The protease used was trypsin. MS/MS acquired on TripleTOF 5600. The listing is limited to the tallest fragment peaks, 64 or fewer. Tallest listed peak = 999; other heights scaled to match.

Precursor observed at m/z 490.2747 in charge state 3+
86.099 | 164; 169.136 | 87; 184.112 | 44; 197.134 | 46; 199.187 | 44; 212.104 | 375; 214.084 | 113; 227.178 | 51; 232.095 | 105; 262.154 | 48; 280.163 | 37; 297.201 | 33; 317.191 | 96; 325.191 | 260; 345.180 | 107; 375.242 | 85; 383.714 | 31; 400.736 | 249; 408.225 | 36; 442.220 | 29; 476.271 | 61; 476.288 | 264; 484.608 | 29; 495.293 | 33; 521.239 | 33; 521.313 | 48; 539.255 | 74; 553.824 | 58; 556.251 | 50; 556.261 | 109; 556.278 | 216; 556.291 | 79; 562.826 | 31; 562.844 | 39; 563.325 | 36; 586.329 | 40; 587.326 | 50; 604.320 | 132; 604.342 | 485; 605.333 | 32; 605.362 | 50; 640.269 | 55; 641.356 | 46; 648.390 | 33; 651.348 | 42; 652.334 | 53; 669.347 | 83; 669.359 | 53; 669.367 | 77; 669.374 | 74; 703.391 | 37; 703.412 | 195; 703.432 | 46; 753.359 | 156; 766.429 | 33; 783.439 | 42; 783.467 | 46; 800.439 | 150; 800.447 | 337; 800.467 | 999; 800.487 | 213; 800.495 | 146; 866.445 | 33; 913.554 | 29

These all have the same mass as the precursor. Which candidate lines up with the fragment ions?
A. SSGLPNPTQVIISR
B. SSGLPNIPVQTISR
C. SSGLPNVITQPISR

Which one? B, SSGLPNIPVQTISR.

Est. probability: 99%
Fragment matches:
- y2, 262.15
- y3, 375.24
- y4, 476.29
- y5, 604.34
- y6, 703.41
- y7, 800.47
- y7²⁺, 400.74
- y8, 913.55
- y10²⁺, 562.83
- b3, 232.10
- b4, 345.18
- b6, 556.28
- b7, 669.36
- b8, 766.43
- y5-H2O, 586.33
- y5-NH3, 587.33
- y7-NH3, 783.44
- y10-H2O²⁺, 553.82
- b3-H2O, 214.08
- b6-NH3, 539.26
- b7-H2O, 651.35
- b7-NH3, 652.33
- precursor-NH3³⁺, 484.61
- int. PN, 212.10
- int. LPN, 325.19
- int. PNIPV, 521.31
- imm L/I, 86.10
- y10²⁺ iso1, 563.33